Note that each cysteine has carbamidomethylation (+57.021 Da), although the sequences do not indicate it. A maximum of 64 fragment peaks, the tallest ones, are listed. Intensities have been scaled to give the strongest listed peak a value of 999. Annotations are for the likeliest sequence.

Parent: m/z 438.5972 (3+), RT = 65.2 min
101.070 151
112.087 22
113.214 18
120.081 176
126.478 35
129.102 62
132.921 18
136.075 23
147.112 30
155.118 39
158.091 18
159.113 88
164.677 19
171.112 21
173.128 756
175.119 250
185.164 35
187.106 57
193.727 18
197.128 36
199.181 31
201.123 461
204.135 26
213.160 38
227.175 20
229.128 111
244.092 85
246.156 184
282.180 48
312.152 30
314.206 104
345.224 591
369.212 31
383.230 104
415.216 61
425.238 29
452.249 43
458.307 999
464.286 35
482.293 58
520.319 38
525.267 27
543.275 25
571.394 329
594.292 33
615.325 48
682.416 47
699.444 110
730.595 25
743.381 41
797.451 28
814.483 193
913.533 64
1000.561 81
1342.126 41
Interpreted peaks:
mz,ion
101.070,Q immonium
112.087,R-NH3 immonium
158.091,y1-NH3+
159.113,internal SV-CO
171.112,internal VA
173.128,a2+
175.119,y1+
185.164,internal VL-CO
187.106,internal SV
199.181,internal II-CO
201.123,b2+
213.160,internal VL
227.175,internal II
229.128,y2-NH3+
244.092,internal DQ
246.156,y2+
314.206,b3+
345.224,y3+
383.230,b4-H2O+
415.216,internal LSVD
458.307,y4+
482.293,b5-H2O+
571.394,y5+
615.325,b6+
682.416,y6-NH3+
699.444,y6+
743.381,b7+
797.451,y7-NH3+
814.483,y7+
913.533,y8+
1000.561,y9+
Suggested sequence: TVLSVDQIIVAR (0.99)
Modified residues: none | Molecular formula: C58H104N16O18 | Monoisotopic mass: 1312.7715 Da | Error: -1.3 ppm | Matched intensity: 85% | Bonds covered: 10 of 11 | Source protein: T-complex protein 1 subunit theta (SMACR_01988, A0A8S8ZQT0) | Position in protein: 515-526

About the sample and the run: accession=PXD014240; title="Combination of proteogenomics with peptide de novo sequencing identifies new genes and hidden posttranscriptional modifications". The sample material stems from Sordaria macrospora. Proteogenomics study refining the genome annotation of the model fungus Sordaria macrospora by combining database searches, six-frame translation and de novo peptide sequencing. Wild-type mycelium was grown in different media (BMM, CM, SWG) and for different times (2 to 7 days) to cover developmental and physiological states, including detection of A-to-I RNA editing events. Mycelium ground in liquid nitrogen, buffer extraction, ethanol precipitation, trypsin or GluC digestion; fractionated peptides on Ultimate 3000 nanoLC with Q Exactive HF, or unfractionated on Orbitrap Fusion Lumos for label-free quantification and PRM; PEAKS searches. Sample conditions: strain: R19027 (wild type); genotype: wild type; genome: PRJNA391581; material: mycelium; time: 7 days; medium: BMM liquid medium; method: trypsin digestion, pH 8. enzyme=trypsin.